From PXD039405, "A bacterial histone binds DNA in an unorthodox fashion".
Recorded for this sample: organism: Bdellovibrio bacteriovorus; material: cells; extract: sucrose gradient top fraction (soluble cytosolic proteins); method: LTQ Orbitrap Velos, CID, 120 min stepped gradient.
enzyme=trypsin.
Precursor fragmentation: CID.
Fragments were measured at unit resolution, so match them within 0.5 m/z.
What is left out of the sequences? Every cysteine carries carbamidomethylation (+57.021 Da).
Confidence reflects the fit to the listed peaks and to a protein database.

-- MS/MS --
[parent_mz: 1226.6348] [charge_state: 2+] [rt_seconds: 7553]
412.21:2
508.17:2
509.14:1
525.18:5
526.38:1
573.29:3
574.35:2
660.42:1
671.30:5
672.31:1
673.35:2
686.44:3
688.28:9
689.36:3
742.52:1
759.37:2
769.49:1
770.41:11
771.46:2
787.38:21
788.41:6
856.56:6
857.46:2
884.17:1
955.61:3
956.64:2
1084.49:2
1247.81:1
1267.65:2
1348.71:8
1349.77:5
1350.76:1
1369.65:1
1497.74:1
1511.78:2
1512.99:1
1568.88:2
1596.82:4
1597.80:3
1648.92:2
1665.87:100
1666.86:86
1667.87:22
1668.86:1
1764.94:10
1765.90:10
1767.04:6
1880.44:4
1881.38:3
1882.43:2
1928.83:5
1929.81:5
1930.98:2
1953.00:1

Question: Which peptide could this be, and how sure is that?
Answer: NPEAIYVPGYYTEVGLIAQQAR
P(correct): 0.99

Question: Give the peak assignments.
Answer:
ion	m/z
b4	412.21
b5	525.18
y5	573.29
y5+i	574.35
b6-17	671.30
b6-17+i	672.31
y6	686.44
b6	688.28
b6+i	689.36
a7	759.37
b7-17	770.41
b7-17+i	771.46
b7	787.38
b7+i	788.41
y9	955.61
y9+i	956.64
y10	1084.49
b11	1267.65
y12	1348.71
y12+i	1349.77
b13	1497.74
y13	1511.78
b14	1596.82
b14+i	1597.80
y15-17	1648.92
y15	1665.87
y15+i	1666.86
y16	1764.94
y16+i	1765.90